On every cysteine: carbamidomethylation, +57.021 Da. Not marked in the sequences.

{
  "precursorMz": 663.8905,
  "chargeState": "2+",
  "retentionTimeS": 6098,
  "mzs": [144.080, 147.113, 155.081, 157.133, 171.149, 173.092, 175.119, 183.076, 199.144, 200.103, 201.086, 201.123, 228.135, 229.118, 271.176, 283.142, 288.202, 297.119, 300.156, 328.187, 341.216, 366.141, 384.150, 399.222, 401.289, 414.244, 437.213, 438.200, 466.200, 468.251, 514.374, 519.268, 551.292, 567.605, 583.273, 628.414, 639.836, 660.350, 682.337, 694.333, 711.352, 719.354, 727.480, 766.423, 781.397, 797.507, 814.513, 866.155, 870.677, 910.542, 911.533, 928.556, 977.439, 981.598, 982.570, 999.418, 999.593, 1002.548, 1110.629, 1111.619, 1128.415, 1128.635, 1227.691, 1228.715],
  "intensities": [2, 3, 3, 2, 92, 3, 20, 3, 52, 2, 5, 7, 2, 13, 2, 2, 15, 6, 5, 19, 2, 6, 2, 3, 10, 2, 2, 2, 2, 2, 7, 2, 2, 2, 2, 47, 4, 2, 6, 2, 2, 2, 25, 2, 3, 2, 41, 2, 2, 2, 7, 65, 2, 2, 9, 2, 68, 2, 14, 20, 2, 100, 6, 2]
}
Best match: VVEANSVNLILR
ID confidence: almost certain, 99%
Alternative assignments: none found
Explained intensity: 86%; Bonds covered: 10 of 11; From protein: AsmA-like C-terminal domain-containing protein (Bd2199, Q6ML23); Protein positions: 123-134; Precursor neutral mass: 1325.766 Da; Order not shown by the fragments: none
Peak annotations:
m/z 171.15: a2
m/z 173.09: int. EA-CO
m/z 175.12: y1
m/z 183.08: int. EA-H2O
m/z 199.14: b2
m/z 201.09: int. EA
m/z 201.12: int. VE-CO
m/z 228.14: int. NL
m/z 229.12: int. VE
m/z 271.18: y2-NH3
m/z 288.20: y2
m/z 300.16: int. VEA
m/z 328.19: b3
m/z 341.22: int. NLI
m/z 399.22: b4
m/z 401.29: y3
m/z 514.37: y4
m/z 583.27: b6-NH3
m/z 628.41: y5
m/z 682.34: b7-NH3
m/z 727.48: y6
m/z 814.51: y7
m/z 910.54: y8-H2O
m/z 911.53: y8-NH3
m/z 928.56: y8
m/z 982.57: y9-NH3
m/z 999.59: y9
m/z 1110.63: y10-H2O
m/z 1128.64: y10

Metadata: Experimental condition: organism: Bdellovibrio bacteriovorus; material: cells; extract: whole cell extract; method: Q Exactive, HCD, 120 min gradient. Protease for the digest: trypsin. Which fragmentation method? HCD.